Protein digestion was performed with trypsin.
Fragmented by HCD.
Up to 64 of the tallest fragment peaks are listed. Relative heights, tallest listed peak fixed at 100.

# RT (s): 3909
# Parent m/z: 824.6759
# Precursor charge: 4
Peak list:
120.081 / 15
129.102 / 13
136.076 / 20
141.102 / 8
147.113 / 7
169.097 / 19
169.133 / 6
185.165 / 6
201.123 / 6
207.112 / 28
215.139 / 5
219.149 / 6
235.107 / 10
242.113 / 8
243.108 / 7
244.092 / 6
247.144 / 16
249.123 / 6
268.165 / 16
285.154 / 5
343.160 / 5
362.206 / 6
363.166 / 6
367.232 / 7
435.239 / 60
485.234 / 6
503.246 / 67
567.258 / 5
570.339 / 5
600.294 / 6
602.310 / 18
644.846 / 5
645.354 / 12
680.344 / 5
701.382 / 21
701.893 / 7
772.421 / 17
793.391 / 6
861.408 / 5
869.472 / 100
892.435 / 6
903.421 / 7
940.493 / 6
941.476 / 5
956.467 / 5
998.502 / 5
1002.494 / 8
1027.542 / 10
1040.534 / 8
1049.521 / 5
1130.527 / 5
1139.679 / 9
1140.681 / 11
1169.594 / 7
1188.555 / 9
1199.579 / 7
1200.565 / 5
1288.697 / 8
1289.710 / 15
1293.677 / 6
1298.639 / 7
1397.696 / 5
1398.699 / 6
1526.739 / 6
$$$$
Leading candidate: AYQGFLEFKDVVEKNQVTTASAPAVVPSGDK, 0.99
PTMs: none; Molecular formula: C148H231N37O48; Theoretical neutral mass: 3294.6772 Da; Precursor mass error: -0.8 ppm; Bond coverage: 18 of 30; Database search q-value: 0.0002; Precursor neutral mass: 3294.674 Da
Marked peaks: [(147.113, "y1"), (503.246, "y5"), (602.310, "y6"), (701.382, "y7"), (772.421, "y8"), (869.472, "y9"), (435.239, "y9^2"), (940.493, "y10"), (1027.542, "y11"), (235.107, "b2"), (363.166, "b3"), (567.258, "b5"), (680.344, "b6"), (956.467, "b8"), (1199.579, "b10"), (600.294, "b10^2"), (1298.639, "b11"), (1397.696, "b12"), (1526.739, "b13"), (998.502, "b17^2"), (129.102, "y1-H2O"), (485.234, "y5-H2O"), (941.476, "y19-NH3^2"), (1040.534, "b18-NH3^2"), (1169.594, "b21-H2O^2"), (207.112, "a2"), (141.102, "internal AP-CO"), (169.097, "internal AP"), (201.123, "internal VT"), (242.113, "internal PSG"), (243.108, "internal NQ"), (268.165, "internal PAV"), (367.232, "internal PAVV"), (120.081, "imm F"), (136.076, "imm Y"), (1398.699, "b12 M+1")]